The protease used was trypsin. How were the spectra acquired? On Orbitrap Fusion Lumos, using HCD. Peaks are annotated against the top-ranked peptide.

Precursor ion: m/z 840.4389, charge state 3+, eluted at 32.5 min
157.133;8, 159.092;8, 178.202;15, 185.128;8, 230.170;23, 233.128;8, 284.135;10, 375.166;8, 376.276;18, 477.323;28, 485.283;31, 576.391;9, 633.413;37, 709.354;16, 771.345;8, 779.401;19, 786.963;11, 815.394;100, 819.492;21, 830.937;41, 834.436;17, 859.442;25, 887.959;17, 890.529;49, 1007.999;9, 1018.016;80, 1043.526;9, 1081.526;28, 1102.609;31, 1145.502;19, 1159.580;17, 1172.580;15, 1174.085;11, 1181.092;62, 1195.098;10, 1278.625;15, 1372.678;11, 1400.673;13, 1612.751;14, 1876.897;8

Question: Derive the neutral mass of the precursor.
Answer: Result 2518.295 Da; calc: (m/z − 1.00728) × 3.

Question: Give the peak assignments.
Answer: 376.276 (y1); 477.323 (y2); 576.391 (y3); 633.413 (y4); 819.492 (y5); 890.529 (y6); 1102.609 (y8); 830.937 (y13++); 887.959 (y14++); 1018.016 (y16++); 185.128 (b2); 485.283 (b5); 859.442 (b8); 1043.526 (b10); 709.354 (b13++); 815.394 (b15++); 1159.580 (y19-NH3++); 1195.098 (y20-NH3++); 1400.673 (b13-NH3); 1612.751 (b15-NH3); 157.133 (a2); 834.436 (p-H2O+++); 375.166 (internal-PYN); 159.092 (W immonium); 230.170 (intact tag)

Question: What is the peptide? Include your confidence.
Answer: IASGRPYNPSMSRPDAWGVTK[TMT6plex] - 0.99

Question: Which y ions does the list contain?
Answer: y1, y2, y3, y4, y5, y6, y8, y13, y14 and y16.